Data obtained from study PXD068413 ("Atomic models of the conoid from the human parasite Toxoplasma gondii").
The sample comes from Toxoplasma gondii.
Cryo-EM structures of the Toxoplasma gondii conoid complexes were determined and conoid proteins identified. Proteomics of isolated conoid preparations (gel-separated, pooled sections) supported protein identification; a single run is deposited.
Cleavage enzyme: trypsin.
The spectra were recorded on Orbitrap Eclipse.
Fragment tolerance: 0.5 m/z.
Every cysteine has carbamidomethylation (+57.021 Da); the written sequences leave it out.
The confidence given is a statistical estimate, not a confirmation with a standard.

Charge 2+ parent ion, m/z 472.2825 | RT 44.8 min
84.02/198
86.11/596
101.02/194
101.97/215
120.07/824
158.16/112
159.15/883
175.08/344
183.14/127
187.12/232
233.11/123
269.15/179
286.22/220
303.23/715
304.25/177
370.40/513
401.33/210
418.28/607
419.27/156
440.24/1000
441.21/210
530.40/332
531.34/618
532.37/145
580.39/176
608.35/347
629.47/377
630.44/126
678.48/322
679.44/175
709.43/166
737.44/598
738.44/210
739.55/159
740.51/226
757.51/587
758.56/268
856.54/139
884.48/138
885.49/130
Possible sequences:
  SVQVELLR - 99%
Calculated mass: 942.5498 Da; Precursor error: +0.7 ppm; Explained intensity: 34%; Backbone bonds with an ion: 6 of 7; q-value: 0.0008; From protein: Proteophosphoglycan PPG1 (PPG1, A0A125YQC7); Position in protein: 944-951; Protein's organism: Toxoplasma gondii; Measured neutral mass: 942.550 Da; Residues whose order the peaks leave open: none
Identified fragments:
m/z 86.11: Imm-L/I
m/z 158.16: y1-17
m/z 159.15: a2
m/z 175.08: y1
m/z 187.12: b2
m/z 401.33: y3
m/z 530.40: y4
m/z 629.47: y5
m/z 630.44: y5 iso1
m/z 740.51: y6-17
m/z 757.51: y6
m/z 758.56: y6 iso1
m/z 856.54: y7